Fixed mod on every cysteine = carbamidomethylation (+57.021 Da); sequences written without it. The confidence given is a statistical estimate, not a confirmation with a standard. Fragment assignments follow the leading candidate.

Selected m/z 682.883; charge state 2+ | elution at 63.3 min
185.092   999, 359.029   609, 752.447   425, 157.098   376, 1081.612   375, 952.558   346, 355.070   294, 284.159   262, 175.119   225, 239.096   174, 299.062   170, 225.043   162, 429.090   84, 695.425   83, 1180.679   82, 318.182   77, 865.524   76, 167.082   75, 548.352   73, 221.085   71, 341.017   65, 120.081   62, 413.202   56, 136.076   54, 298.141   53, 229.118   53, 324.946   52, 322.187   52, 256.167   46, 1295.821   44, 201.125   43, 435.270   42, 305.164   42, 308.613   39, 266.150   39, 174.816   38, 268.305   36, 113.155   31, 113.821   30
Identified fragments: 185.092: b2, 752.447: y6, 157.098: a2, 1081.612: y9, 952.558: y8, 284.159: b3, 175.119: y1, 695.425: y5, 1180.679: y10, 318.182: internal LGF, 865.524: y7, 167.082: b2-H2O, 548.352: y4, 120.081: Imm-F, 413.202: b4, 229.118: internal VE, 322.187: y2, 256.167: a3, 201.125: internal SL, 435.270: y3, 305.164: y2-NH3, 266.150: b3-H2O
Putative peptide: (+42.01)-AAVESLGFILFR
Chance of being right: 99%
Elemental formula: C65H101N15O17
Theoretical neutral mass: 1363.7500 Da
Matched intensity: 66%
Backbone bonds with an ion: 10 of 11
Protein: 26S proteasome non-ATPase regulatory subunit 1 (PSMD1, Q99460)
Position in protein: 617-628
Measured neutral mass: 1363.751 Da

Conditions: Sample species: Homo sapiens. Recorded for this sample: material: ejaculated spermatozoa. enzyme=trypsin. Peptide fragmentation: HCD.